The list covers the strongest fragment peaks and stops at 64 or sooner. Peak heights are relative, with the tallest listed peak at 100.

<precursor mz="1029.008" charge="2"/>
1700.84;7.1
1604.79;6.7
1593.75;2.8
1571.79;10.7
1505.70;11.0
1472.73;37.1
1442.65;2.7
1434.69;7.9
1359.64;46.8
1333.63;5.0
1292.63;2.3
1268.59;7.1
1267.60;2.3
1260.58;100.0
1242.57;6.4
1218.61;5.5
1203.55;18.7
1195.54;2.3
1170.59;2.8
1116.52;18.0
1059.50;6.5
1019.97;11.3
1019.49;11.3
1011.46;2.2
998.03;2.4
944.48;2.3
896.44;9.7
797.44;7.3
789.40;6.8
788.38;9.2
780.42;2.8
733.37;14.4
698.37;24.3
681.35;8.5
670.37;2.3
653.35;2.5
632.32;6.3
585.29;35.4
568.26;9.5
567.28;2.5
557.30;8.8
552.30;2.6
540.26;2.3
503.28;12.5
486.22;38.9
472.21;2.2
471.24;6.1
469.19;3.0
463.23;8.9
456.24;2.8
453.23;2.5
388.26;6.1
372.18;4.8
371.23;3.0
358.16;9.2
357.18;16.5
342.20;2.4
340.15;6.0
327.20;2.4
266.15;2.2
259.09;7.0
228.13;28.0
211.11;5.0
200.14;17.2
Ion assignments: {"1260.58": "y11", "1359.64": "y12", "486.22": "b4", "1472.73": "y13", "585.29": "b5", "228.13": "b2", "698.37": "b6", "1203.55": "y10", "1116.52": "y9", "200.14": "a2", "357.18": "b3", "733.37": "y6", "503.28": "y4", "1571.79": "y14", "896.44": "y7", "568.26": "b5-NH3", "358.16": "internal-EEV", "681.35": "b6-NH3", "797.44": "b7", "1700.84": "y15", "259.09": "internal-EE", "1059.50": "y8", "1242.57": "y11-H2O", "632.32": "y5", "388.26": "y3", "471.24": "internal-LEEV", "340.15": "b3-NH3", "211.11": "b2-NH3", "372.18": "internal-LEE", "371.23": "y3-NH3", "469.19": "b4-NH3", "780.42": "b7-NH3", "567.28": "b5-H2O", "342.20": "internal-EVL"}
Matches:
1. NLEEVLVGSGYYTEDQLK (99%)
Molecular formula: C91H141N21O33
Calculated mass: 2056.0001 Da
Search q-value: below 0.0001
Source protein: Multiple monosaccharide-binding protein (Pden_2745, A1B5N5)
Precursor neutral mass: 2056.001 Da
Order not fixed by the main ion series: N1-L2, Q16-K18

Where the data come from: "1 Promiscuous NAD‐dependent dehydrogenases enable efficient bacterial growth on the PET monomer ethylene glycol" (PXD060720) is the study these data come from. This one is from Paracoccus denitrificans SD1. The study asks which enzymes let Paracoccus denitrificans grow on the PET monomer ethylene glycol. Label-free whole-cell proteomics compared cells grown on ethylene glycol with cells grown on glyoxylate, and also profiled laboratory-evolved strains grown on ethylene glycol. Sample conditions: material: cells. Enzyme: trypsin. Setup: Orbitrap Exploris 480, HCD.